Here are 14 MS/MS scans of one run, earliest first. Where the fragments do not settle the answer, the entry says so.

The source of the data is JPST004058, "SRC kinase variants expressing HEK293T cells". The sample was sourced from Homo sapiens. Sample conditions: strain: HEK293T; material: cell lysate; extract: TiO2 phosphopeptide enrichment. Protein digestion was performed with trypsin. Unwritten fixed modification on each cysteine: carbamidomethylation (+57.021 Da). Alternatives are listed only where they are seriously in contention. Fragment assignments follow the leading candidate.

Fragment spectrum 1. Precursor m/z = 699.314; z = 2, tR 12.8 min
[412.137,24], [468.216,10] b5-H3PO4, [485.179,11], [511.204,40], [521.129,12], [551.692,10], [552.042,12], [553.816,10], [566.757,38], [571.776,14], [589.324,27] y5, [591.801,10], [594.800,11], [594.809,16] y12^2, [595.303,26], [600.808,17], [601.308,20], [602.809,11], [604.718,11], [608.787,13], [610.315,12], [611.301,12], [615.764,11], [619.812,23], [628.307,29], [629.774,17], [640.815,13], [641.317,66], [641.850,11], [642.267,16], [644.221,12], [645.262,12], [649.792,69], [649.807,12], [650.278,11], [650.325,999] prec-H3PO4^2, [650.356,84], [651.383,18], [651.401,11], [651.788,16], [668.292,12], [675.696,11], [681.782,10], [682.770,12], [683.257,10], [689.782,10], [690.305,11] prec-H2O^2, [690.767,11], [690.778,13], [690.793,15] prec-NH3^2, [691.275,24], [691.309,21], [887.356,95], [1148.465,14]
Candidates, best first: {"(ac)-S(ph)TGPTAATGSNRR": "45%", "(ac)-STGPTAATGS(ph)NRR": "20%", "(ac)-STGPTAAT(ph)GSNRR": "15%"}
Source protein: Vesicle-associated membrane protein 3 (VAMP3, Q15836)
Position in protein: 2-14
Species: Homo sapiens
Neutral mass: 1396.613 Da

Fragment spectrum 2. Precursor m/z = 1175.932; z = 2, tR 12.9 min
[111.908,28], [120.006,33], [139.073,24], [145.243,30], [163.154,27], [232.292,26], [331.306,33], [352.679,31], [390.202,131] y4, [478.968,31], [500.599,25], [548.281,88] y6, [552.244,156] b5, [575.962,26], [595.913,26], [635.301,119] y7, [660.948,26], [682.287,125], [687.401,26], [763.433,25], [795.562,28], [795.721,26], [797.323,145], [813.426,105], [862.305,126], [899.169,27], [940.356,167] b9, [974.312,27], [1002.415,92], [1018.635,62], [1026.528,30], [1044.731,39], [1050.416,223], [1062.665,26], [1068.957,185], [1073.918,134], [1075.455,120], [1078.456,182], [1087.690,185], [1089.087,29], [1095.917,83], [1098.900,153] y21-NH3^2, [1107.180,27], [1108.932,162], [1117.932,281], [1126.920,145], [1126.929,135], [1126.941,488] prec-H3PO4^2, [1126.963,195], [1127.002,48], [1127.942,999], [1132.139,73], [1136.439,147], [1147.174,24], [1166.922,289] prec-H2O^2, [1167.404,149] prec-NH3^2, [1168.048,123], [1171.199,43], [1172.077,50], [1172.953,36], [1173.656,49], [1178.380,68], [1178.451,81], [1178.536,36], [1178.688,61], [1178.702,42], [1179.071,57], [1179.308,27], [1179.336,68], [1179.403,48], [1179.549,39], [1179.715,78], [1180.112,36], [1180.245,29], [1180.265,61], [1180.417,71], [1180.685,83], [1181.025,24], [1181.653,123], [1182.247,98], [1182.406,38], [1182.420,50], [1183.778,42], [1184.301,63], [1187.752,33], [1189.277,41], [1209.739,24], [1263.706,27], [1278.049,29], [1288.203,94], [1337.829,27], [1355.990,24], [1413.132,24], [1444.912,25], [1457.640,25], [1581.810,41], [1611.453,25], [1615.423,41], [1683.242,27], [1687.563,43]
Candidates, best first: {"HLDGEEDGSS(ph)DQS(ph)QASGTTGGR": "50%"}
Neutral mass: 2349.849 Da

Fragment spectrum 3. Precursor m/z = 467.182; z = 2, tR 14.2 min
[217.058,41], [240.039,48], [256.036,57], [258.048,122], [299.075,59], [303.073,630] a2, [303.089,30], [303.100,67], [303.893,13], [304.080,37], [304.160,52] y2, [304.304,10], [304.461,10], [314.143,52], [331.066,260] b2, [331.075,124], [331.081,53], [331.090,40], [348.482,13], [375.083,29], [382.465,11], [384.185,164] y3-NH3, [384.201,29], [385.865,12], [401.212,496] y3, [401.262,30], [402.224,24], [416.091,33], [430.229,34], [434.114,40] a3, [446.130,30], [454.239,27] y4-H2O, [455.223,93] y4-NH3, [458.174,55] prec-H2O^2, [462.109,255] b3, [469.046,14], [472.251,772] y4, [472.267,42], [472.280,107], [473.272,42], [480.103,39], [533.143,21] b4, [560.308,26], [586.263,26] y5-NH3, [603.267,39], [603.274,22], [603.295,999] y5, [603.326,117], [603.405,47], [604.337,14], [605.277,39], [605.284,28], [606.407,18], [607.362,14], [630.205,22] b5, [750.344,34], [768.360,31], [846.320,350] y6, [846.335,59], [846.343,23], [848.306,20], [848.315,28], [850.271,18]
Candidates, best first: {"SY(ph)MAPER": "99%"}
Source protein: Dual specificity mitogen-activated protein kinase kinase 2 (MAP2K2, P36507)
Position in protein: 232-238
Species: Homo sapiens
Neutral mass: 932.349 Da

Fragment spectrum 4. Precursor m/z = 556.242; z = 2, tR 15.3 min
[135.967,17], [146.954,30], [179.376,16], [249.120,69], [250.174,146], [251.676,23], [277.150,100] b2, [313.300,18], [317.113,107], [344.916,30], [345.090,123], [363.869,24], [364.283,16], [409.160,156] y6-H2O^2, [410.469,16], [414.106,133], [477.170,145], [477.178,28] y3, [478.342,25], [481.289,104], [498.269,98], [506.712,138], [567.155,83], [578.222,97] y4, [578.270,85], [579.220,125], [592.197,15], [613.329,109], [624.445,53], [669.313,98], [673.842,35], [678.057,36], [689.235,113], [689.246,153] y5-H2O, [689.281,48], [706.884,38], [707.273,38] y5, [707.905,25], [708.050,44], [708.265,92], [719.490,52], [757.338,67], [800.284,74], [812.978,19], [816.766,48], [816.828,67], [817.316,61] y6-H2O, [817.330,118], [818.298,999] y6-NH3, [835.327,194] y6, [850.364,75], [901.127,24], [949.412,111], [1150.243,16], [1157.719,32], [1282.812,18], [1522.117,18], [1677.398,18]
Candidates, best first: {"YLQETY(ph)SK": "99%"}
Source protein: Ubiquitin-conjugating enzyme E2 C (UBE2C, O00762)
Position in protein: 165-172
Species: Homo sapiens
Neutral mass: 1110.469 Da

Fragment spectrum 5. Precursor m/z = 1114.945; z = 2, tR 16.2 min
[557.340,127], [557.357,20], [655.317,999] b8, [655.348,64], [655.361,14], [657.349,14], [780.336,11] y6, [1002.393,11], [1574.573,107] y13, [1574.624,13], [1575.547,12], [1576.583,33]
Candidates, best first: {"DGAGSPGLSEDCSESQQT(ph)PAR": "50%"}
Neutral mass: 2227.875 Da

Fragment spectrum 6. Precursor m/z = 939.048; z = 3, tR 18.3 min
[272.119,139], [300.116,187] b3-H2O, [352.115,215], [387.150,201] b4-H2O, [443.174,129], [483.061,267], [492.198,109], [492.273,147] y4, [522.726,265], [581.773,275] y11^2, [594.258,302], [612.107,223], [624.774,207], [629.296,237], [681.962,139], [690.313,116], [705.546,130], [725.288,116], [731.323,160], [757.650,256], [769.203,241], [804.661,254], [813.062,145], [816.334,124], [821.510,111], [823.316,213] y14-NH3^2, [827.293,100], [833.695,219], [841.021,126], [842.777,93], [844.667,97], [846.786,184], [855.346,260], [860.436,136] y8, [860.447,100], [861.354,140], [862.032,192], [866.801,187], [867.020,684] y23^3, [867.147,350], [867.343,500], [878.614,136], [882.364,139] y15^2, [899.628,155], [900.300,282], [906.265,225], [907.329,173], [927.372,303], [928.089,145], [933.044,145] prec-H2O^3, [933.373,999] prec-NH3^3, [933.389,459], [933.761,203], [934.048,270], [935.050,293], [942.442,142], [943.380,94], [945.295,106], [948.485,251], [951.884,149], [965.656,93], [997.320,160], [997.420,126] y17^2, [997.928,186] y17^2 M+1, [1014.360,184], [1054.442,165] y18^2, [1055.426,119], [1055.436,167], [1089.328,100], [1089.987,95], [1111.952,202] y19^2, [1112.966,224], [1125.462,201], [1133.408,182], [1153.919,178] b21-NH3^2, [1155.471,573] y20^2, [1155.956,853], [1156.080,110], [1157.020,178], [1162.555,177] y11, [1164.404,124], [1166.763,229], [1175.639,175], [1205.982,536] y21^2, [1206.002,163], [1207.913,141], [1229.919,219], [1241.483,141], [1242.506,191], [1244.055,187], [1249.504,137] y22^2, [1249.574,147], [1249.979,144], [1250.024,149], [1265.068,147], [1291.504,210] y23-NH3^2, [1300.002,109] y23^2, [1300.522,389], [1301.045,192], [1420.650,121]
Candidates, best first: {"SETSTSDNTETY(ph)QENTSSSGHPTFK": "90%"}
Source protein: E3 ubiquitin-protein ligase RNF138 (RNF138, Q8WVD3)
Position in protein: 134-158
Species: Homo sapiens
Neutral mass: 2814.122 Da

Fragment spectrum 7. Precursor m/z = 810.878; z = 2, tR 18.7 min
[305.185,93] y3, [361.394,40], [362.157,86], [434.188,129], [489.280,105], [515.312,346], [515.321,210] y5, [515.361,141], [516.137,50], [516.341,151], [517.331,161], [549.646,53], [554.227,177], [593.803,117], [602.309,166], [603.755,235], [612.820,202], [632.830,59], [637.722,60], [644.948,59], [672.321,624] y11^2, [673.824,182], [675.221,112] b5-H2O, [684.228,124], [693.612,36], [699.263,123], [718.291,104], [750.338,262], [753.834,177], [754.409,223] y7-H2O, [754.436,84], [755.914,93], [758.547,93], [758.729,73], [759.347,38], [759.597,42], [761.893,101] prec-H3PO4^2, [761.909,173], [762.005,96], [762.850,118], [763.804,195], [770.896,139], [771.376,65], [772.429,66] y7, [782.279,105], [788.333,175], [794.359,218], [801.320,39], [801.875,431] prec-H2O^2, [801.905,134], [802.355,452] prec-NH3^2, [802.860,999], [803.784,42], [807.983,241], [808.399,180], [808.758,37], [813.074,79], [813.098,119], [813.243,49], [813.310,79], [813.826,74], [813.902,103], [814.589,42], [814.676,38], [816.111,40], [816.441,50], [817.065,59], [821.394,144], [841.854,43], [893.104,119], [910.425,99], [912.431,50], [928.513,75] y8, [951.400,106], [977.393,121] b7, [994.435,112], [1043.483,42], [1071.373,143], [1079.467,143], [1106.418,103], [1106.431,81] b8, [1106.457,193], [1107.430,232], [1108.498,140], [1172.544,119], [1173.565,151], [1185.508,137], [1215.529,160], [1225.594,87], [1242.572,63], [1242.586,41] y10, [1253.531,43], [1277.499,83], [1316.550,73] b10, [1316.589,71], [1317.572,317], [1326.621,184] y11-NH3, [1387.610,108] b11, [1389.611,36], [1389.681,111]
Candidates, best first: {"NYTAY(ph)RQEPIASK": "99%"}
Source protein: Denticleless protein homolog (DTL, Q9NZJ0)
Position in protein: 248-260
Species: Homo sapiens
Neutral mass: 1619.741 Da

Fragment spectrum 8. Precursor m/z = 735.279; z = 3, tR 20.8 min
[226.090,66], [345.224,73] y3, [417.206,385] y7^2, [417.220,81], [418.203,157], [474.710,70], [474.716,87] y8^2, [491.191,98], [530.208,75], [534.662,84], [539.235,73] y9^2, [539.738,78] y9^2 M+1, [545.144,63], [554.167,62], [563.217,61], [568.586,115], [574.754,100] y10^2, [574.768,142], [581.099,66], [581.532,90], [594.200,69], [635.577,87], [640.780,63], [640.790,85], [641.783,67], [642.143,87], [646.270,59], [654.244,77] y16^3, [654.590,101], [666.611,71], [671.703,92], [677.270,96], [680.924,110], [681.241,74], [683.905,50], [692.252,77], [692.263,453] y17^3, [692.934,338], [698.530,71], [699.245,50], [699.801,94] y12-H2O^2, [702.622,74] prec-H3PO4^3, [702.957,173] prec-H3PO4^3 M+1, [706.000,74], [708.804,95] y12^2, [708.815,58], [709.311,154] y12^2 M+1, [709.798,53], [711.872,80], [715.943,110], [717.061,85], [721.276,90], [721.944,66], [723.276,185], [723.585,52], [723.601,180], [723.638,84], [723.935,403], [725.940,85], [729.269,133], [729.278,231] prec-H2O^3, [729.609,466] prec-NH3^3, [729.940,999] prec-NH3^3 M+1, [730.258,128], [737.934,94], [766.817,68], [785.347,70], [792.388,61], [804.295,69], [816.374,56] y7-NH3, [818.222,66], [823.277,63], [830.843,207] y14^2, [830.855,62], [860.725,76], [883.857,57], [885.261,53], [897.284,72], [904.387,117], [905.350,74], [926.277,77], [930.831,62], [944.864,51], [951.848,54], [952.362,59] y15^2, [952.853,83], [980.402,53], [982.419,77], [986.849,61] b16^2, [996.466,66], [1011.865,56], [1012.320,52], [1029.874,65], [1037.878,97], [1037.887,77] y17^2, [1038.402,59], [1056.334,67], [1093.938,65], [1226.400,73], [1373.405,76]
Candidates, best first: {"(ac)-SNGY(ph)EDHMAEDCRGDIGR": "95%"}
Source protein: ELAV-like protein 1 (ELAVL1, Q15717)
Position in protein: 2-19
Species: Homo sapiens
Neutral mass: 2202.815 Da

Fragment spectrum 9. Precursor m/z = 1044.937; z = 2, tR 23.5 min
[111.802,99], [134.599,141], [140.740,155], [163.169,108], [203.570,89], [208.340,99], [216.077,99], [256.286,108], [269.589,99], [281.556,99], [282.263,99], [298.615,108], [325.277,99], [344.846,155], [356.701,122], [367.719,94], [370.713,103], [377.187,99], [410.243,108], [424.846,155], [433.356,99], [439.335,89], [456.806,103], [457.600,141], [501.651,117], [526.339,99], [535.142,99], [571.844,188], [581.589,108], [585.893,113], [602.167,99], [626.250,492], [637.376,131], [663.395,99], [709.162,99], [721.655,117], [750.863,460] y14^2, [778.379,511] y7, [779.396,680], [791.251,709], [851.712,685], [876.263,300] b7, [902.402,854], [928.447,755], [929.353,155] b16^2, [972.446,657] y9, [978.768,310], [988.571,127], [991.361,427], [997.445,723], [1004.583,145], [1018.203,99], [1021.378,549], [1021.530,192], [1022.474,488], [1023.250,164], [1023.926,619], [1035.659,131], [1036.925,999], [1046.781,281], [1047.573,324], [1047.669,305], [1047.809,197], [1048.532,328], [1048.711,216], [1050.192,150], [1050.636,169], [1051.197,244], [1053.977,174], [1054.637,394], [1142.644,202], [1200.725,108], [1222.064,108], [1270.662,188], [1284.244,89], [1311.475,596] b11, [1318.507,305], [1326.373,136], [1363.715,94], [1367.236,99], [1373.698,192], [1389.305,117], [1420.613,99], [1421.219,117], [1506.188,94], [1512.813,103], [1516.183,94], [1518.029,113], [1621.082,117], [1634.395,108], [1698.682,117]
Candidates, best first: {"DTY(ph)EETGLQGHPSQFSGR": "85%"}
Source protein: Ribonuclease P protein subunit p40 (RPP40, O75818)
Position in protein: 122-139
Species: Homo sapiens
Neutral mass: 2087.859 Da

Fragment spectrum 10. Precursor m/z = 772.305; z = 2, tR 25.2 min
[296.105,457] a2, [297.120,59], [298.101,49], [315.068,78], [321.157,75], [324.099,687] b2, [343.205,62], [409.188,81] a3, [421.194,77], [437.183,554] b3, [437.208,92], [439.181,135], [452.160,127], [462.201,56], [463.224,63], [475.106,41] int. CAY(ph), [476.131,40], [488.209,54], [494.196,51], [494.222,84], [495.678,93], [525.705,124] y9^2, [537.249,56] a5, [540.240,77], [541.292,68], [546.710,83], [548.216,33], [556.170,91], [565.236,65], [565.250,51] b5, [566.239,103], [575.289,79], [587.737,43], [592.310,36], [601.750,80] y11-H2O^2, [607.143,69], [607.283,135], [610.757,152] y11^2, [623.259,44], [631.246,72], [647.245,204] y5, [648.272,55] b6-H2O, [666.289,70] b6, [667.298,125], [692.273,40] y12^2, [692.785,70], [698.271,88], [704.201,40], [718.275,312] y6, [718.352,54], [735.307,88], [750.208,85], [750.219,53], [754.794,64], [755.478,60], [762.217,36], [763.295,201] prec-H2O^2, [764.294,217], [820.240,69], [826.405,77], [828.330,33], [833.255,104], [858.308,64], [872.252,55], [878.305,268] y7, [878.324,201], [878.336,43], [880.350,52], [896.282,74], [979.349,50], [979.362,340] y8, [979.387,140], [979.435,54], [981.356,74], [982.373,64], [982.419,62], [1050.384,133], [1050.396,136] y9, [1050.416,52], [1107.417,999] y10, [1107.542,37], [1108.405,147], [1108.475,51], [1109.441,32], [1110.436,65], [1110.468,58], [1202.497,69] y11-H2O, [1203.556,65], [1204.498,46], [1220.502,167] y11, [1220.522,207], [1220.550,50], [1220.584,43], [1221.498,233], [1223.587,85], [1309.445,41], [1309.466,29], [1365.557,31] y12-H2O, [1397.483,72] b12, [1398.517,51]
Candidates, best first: {"CYLGATCAY(ph)DAAK": "99%"}
Source protein: Gem-associated protein 5 (GEMIN5, Q8TEQ6)
Position in protein: 1045-1057
Species: Homo sapiens
Neutral mass: 1542.595 Da

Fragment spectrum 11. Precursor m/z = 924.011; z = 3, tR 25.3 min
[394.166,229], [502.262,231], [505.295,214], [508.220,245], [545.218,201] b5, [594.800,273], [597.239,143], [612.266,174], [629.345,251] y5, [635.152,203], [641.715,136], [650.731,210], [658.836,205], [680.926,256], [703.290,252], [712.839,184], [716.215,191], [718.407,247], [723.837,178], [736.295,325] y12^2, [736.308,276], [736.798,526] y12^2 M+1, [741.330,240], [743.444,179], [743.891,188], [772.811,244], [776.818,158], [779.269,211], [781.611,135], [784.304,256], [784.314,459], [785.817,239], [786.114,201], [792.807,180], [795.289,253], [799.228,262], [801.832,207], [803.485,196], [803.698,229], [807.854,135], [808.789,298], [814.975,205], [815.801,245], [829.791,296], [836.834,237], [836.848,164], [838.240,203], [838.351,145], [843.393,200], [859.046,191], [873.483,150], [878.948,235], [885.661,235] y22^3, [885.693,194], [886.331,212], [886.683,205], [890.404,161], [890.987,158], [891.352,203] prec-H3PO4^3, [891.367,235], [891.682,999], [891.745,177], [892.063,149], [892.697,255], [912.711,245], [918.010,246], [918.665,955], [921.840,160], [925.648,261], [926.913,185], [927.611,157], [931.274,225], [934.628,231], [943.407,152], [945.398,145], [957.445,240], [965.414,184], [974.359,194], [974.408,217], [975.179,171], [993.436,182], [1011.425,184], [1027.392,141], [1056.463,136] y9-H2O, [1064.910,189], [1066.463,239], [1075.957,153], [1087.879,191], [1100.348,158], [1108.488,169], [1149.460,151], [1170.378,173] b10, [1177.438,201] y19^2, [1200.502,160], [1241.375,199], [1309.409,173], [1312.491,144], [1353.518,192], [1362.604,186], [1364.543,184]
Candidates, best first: {"DGDEKT(ph)DEEAEGPY(ph)SDNEMLTHK": "65%", "DGDEKT(ph)DEEAEGPYS(ph)DNEMLTHK": "15%"}
Source protein: Receptor expression-enhancing protein 3 (REEP3, Q6NUK4)
Position in protein: 196-218
Species: Homo sapiens
Neutral mass: 2769.011 Da

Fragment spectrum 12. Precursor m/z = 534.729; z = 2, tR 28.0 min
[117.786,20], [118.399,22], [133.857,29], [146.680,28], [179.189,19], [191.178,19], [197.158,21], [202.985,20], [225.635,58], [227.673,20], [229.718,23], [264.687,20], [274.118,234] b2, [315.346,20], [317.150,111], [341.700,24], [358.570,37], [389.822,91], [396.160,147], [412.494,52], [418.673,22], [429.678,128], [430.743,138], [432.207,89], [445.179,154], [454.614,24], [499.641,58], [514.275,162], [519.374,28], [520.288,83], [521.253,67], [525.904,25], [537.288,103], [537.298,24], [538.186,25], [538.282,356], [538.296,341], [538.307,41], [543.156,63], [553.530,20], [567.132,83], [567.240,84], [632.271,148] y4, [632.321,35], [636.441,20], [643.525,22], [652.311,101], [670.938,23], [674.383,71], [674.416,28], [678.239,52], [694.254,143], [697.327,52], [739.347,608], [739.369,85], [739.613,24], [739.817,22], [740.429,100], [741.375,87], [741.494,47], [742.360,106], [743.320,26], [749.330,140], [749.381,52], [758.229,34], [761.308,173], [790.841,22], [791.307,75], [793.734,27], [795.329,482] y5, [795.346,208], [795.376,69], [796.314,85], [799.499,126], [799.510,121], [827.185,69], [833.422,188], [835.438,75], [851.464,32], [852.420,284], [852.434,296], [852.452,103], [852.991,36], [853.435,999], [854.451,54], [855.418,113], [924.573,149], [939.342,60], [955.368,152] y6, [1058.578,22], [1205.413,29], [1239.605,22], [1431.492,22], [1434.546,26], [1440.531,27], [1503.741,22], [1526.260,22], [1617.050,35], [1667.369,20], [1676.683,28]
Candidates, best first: {"LCYY(ph)IEK": "90%"}
Source protein: Sex comb on midleg-like protein 2 (SCML2, Q9UQR0)
Position in protein: 687-693
Species: Homo sapiens
Neutral mass: 1067.443 Da

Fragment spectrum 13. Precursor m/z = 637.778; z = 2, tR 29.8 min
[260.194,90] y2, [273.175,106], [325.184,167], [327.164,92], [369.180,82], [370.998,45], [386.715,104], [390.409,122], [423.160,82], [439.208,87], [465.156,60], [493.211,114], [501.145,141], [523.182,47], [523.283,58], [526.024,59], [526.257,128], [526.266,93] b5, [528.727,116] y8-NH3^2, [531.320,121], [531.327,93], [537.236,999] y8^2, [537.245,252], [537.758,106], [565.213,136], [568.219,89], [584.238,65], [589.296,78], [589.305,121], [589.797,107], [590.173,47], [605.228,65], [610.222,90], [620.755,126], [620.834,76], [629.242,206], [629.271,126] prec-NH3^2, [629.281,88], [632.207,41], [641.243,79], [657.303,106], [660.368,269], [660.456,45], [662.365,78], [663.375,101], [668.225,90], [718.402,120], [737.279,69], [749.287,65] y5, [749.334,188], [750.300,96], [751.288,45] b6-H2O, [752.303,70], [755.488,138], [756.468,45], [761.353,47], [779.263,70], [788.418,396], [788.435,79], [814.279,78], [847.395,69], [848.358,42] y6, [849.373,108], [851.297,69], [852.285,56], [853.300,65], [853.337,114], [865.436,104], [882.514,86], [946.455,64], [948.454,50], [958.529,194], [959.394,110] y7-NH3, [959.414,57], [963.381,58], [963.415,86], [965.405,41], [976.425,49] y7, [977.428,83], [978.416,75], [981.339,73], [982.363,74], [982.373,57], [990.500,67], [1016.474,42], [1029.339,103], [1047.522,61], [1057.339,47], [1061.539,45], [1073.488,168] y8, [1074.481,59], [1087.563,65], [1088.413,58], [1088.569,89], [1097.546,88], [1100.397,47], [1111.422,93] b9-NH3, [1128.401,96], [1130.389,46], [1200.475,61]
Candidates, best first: {"SNPQVY(ph)MDIK": "99%"}
Source protein: Peptidyl-prolyl cis-trans isomerase E (PPIE, Q9UNP9)
Position in protein: 138-147
Species: Homo sapiens
Neutral mass: 1273.541 Da

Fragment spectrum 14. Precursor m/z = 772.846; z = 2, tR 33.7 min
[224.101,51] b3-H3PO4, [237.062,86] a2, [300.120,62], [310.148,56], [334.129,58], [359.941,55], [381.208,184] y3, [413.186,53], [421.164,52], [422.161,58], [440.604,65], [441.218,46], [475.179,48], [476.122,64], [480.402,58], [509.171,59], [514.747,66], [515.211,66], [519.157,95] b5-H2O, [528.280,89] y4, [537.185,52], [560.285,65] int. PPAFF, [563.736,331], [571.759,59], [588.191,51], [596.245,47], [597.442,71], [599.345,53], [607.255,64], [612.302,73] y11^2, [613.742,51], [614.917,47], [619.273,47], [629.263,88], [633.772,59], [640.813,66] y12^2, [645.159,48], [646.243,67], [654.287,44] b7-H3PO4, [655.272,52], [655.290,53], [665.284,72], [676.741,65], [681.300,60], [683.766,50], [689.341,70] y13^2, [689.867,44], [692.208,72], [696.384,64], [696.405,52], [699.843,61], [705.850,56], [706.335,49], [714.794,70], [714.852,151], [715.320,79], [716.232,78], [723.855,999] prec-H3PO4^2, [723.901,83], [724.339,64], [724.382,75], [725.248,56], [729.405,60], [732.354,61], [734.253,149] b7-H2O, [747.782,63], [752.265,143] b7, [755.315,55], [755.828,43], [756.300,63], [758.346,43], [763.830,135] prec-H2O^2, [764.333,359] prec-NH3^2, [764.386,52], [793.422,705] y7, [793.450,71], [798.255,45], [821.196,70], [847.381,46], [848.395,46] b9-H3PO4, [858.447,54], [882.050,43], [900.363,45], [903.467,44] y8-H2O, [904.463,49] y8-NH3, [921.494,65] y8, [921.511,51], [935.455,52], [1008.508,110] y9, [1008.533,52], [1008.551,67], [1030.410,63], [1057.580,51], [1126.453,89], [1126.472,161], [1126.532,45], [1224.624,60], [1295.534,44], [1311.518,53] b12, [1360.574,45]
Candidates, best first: {"S(ph)PGNTSQPPAFFSK": "98%"}
Source protein: Nuclear receptor corepressor 2 (NCOR2, Q9Y618)
Position in protein: 2258-2271
Species: Homo sapiens
Neutral mass: 1543.677 Da